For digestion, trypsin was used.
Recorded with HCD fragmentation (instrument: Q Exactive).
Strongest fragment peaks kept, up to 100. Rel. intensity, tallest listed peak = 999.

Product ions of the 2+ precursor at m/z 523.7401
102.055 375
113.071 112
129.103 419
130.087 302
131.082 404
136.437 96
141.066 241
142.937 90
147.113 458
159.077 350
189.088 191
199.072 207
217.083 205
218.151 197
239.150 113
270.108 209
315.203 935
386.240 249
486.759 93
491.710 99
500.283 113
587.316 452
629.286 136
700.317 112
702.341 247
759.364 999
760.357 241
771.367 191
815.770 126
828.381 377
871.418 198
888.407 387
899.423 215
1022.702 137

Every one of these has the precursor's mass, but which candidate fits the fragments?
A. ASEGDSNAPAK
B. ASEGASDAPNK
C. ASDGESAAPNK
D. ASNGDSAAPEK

Final answer: A, ASEGDSNAPAK. Matched b and y fragment ions: 10 for A, 5 for B, 5 for C and 3 for D.

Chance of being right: 0.99
Explained peaks: 102.055 = imm. E | 129.103 = y1-H2O | 130.087 = y1-NH3 | 131.082 = a2 | 141.066 = b2-H2O | 147.113 = y1 | 159.077 = b2 | 189.088 = internal-SE-CO | 199.072 = internal-SE-H2O | 217.083 = internal-SE | 218.151 = y2 | 270.108 = b3-H2O | 315.203 = y3 | 386.240 = y4 | 500.283 = y5 | 587.316 = y6 | 702.341 = y7 | 759.364 = y8 | 888.407 = y9